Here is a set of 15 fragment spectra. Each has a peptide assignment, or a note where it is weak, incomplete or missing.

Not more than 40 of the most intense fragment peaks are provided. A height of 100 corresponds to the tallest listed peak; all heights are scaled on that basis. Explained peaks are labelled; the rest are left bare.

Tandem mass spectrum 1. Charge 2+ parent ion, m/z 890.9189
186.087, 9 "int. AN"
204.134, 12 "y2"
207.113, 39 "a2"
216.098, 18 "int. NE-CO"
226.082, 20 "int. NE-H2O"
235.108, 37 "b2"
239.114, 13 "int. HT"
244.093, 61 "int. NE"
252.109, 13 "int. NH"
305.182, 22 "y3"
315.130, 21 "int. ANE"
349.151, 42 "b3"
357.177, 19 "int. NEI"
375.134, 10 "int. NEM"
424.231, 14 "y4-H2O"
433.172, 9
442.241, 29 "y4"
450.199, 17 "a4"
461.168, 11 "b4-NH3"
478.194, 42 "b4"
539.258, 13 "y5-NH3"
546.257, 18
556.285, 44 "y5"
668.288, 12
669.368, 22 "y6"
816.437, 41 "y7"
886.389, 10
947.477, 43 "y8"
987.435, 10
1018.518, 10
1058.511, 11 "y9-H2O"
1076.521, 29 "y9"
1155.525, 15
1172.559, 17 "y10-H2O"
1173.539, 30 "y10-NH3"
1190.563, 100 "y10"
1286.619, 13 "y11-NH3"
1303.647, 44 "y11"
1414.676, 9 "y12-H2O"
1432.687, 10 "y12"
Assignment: YANEINEMFINHTGK [0.99]
Calculated monoisotopic mass: 1779.8250 Da | Precursor mass error: -1.0 ppm

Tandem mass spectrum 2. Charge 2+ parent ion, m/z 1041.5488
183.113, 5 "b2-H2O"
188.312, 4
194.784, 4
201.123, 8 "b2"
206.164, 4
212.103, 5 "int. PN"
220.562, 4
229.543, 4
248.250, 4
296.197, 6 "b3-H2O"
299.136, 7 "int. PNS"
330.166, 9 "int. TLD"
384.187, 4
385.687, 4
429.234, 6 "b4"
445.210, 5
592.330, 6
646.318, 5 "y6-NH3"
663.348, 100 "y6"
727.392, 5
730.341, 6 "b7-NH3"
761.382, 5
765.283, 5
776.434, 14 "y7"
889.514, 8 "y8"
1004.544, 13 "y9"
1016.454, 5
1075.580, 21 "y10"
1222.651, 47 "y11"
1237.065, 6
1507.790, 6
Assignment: VTLDFGNIFADLLPNSFAK [0.90]
Calculated monoisotopic mass: 2081.0833 Da | Precursor mass error: -0.1 ppm

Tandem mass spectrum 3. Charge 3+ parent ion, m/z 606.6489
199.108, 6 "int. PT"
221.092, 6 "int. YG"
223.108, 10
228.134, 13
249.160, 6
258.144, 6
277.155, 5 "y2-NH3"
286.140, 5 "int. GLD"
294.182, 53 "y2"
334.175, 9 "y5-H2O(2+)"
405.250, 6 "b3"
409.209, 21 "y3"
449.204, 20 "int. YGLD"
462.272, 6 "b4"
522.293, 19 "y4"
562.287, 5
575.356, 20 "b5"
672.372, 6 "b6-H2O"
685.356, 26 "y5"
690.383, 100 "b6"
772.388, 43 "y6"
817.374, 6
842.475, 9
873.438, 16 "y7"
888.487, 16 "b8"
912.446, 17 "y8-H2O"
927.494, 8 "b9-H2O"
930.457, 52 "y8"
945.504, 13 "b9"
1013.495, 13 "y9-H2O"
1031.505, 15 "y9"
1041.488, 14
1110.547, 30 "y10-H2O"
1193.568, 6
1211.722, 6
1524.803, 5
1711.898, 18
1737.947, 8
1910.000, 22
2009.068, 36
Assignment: KLYGLDPTGTSYIDFK [0.99]
Calculated monoisotopic mass: 1816.9247 Da | Precursor mass error: +0.1 ppm

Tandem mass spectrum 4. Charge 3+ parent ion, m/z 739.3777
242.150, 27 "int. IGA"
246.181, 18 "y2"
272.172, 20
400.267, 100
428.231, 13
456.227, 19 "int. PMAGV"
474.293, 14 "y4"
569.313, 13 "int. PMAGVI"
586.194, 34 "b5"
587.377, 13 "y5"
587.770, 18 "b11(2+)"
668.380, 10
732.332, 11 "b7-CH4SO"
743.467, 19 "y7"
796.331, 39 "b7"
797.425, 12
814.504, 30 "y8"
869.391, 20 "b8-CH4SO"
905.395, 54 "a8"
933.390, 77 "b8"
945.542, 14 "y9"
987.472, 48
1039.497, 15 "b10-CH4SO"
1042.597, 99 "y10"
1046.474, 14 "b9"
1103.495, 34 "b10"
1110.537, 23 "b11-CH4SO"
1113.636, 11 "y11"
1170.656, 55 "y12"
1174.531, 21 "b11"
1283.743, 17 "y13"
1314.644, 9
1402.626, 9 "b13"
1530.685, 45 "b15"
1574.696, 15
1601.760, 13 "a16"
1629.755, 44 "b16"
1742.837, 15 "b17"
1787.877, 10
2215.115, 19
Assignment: ADM[Oxidation]HDPLHIGAPMAGVIVEVK [0.99]
Calculated monoisotopic mass: 2215.1129 Da | Precursor mass error: -0.8 ppm

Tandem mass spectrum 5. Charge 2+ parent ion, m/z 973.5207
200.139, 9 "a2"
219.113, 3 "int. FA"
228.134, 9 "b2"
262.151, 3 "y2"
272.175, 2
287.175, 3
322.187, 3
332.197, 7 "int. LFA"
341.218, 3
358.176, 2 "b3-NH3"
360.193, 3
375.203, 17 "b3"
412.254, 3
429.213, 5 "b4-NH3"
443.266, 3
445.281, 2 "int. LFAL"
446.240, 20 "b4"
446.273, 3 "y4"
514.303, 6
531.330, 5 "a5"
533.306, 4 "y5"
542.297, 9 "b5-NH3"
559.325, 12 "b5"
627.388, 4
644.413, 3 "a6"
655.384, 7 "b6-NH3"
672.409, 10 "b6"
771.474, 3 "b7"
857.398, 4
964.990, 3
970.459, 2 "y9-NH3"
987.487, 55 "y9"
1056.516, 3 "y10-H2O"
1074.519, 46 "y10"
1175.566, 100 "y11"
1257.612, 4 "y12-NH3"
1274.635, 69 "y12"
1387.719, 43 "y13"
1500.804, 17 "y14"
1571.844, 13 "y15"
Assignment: NLFALLVTSPNNESAISR [0.99]
Calculated monoisotopic mass: 1945.0269 Da | Precursor mass error: -0.0 ppm

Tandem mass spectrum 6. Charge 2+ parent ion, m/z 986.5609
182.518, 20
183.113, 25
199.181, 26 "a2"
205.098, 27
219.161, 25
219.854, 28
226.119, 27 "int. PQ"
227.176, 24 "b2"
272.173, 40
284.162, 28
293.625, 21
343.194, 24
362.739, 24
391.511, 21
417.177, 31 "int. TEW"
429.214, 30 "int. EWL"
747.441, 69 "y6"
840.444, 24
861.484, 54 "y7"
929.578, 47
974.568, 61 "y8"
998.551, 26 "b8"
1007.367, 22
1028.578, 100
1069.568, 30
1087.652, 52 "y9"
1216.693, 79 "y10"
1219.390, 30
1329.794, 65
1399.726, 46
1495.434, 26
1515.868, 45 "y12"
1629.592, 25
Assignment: LITEWLELINPQYLVK [0.99]
Calculated monoisotopic mass: 1971.1081 Da | Precursor mass error: -0.4 ppm

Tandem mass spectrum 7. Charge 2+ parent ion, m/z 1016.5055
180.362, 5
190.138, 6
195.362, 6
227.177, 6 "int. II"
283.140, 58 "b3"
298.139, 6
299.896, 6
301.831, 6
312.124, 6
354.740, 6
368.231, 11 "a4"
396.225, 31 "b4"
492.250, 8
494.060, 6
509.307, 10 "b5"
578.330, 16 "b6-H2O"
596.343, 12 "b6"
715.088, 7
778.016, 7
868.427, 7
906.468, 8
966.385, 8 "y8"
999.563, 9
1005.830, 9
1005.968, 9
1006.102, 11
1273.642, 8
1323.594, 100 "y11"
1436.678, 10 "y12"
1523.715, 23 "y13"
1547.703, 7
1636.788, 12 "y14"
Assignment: PGQIISIPFLSQNEDMDK [0.90]
Calculated monoisotopic mass: 2030.9983 Da | Precursor mass error: -0.9 ppm

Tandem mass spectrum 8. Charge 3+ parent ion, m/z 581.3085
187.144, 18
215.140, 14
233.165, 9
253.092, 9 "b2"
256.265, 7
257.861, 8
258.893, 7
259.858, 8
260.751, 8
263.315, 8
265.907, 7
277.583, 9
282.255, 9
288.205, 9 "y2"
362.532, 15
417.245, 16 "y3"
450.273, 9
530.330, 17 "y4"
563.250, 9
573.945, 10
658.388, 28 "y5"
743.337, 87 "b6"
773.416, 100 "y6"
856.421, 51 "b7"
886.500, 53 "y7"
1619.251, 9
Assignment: HDLVDYLIDQIELR [0.99]
Calculated monoisotopic mass: 1740.9046 Da | Precursor mass error: -0.6 ppm

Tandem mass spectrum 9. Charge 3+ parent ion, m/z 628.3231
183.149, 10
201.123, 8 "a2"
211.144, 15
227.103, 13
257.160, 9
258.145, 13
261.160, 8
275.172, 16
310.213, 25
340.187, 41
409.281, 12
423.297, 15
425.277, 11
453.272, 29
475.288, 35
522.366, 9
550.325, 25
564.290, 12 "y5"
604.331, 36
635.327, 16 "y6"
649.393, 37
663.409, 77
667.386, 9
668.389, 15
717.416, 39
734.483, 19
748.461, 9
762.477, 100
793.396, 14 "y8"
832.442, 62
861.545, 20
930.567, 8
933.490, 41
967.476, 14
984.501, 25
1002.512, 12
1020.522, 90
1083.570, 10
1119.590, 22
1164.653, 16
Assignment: IDELTYIELSAAAFNGR [0.60]

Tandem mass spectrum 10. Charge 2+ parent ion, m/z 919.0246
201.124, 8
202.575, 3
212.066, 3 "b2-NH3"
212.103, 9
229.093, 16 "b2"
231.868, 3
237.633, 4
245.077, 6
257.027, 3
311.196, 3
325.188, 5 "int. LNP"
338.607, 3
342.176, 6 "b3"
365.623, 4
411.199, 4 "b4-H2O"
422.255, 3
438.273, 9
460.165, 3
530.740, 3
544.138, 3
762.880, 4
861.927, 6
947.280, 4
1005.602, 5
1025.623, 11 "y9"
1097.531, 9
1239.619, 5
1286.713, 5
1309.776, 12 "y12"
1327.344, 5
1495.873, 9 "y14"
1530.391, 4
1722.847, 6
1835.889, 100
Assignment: NNISVGLNPDILEVLVK [0.90]
Calculated monoisotopic mass: 1836.0357 Da | Precursor mass error: -0.6 ppm

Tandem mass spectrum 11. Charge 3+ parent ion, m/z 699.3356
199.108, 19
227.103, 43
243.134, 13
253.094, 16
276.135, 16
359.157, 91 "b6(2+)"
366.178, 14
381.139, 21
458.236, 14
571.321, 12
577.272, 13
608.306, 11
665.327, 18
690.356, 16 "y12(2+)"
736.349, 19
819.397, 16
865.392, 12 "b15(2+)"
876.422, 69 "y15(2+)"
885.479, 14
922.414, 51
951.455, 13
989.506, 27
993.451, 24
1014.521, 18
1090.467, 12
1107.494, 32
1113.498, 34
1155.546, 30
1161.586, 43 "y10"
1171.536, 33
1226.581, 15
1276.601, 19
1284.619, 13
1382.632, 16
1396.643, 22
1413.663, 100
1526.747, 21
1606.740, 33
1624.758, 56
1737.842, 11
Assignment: NTEDKEAFDTIEHKAYGK [0.60]

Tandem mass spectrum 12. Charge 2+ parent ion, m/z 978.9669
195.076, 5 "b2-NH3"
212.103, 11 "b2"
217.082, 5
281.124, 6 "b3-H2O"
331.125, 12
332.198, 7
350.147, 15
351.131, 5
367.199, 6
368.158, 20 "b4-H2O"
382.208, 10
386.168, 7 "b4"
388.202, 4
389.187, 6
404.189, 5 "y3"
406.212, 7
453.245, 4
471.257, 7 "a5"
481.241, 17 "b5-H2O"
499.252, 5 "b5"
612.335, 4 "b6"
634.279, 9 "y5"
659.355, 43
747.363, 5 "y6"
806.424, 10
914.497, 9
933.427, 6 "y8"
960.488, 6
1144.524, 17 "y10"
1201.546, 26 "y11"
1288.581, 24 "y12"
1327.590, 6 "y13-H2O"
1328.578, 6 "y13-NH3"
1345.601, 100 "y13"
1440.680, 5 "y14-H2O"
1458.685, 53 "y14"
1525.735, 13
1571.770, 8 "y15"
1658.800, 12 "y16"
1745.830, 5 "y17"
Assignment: NPSSIIGSGPNGEITENDR [0.99]
Calculated monoisotopic mass: 1955.9185 Da | Precursor mass error: +0.4 ppm

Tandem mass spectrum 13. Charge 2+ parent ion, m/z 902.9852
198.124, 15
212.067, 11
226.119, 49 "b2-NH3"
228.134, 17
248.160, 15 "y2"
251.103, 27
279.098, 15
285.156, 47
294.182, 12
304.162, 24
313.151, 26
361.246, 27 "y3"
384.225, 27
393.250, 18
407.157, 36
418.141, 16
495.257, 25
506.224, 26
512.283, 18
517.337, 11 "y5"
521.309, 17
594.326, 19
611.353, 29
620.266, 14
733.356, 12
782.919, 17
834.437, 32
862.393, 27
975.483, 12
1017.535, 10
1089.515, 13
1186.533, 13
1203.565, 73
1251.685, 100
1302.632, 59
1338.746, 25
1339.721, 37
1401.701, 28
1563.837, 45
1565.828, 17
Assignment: KNPQSPMYTQLGVLTK [0.60]

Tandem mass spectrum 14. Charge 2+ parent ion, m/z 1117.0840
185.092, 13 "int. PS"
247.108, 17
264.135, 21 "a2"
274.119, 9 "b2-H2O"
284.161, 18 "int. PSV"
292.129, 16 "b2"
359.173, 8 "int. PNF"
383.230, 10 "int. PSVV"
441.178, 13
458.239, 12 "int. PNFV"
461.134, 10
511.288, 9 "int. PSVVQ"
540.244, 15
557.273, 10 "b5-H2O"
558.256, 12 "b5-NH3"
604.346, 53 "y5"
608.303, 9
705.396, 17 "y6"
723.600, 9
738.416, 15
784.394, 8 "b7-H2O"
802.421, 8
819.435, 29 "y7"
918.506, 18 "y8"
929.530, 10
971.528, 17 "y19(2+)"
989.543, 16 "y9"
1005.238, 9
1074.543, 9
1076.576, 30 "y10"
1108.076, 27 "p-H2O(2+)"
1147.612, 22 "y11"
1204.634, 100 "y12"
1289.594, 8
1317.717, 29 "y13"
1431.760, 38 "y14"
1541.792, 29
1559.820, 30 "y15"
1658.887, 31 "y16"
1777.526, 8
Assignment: QYPSVVQNLGASAVNTPNFVK [0.99]
Calculated monoisotopic mass: 2232.1539 Da | Precursor mass error: -0.2 ppm

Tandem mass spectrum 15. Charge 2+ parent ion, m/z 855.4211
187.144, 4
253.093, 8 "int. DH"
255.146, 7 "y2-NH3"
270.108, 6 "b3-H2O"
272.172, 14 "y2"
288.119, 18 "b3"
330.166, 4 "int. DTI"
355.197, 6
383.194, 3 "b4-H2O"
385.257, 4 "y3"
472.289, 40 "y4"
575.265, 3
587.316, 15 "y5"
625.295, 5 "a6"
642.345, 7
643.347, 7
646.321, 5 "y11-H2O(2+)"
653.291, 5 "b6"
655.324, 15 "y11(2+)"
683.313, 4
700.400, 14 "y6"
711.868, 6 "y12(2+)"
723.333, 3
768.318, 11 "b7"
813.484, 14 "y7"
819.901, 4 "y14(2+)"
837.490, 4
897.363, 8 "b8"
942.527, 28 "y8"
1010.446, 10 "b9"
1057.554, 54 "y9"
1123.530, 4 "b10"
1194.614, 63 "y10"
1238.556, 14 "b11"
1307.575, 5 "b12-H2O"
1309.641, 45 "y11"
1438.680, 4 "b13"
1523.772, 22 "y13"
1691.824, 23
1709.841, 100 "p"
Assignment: ADTIDHDELIDSIPR [0.99]
Calculated monoisotopic mass: 1708.8268 Da | Precursor mass error: +0.5 ppm

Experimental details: Origin (species): Saccharomyces cerevisiae. The study asks whether structural motifs in yeast nucleoporins drive co-translational assembly of nuclear pore subcomplexes. Quantitative mass spectrometry of StrepII-tagged Nsp1 pull-downs compared complex composition between Nup57 wild-type and Nup57 mutant strains (alpha-beta domain deletion and CCS1 chimeras with Nup82). Proteins were digested with trypsin. MS/MS acquired on Orbitrap Fusion Lumos. Fragment peaks have been charge-reduced to 1+ wherever their charge could be determined.